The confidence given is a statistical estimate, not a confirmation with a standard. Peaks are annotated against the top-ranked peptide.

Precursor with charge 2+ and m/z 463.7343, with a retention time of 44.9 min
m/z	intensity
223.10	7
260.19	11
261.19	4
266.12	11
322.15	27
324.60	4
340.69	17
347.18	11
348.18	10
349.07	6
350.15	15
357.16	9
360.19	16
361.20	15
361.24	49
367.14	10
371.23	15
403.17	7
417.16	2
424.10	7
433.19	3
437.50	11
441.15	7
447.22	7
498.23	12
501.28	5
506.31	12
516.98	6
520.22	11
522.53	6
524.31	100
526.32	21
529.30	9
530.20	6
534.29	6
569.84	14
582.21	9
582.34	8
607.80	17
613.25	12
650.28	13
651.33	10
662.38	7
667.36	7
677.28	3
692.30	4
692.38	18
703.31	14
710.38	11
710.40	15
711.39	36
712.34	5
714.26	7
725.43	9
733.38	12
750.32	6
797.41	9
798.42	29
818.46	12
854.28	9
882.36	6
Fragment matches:
m/z 260.19: y2 +LK
m/z 361.24: y3 +T
m/z 524.31: y4 +Y
m/z 710.40: y5 +W
m/z 797.41: y6 +S
m/z 692.38: y5-H2O
m/z 347.18: y5-NH3^2
Best candidate: ESWYTLK
Probability correct: 0.50
Other candidates: ESWYTIK, 0.50
Leucine and isoleucine cannot be told apart here.
Observed mass: 925.454 Da

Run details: Biological source: Flavobacterium johnsoniae. Conditions of this sample: medium: CYE medium. The protease here was trypsin. MS instrument: timsTOF Pro.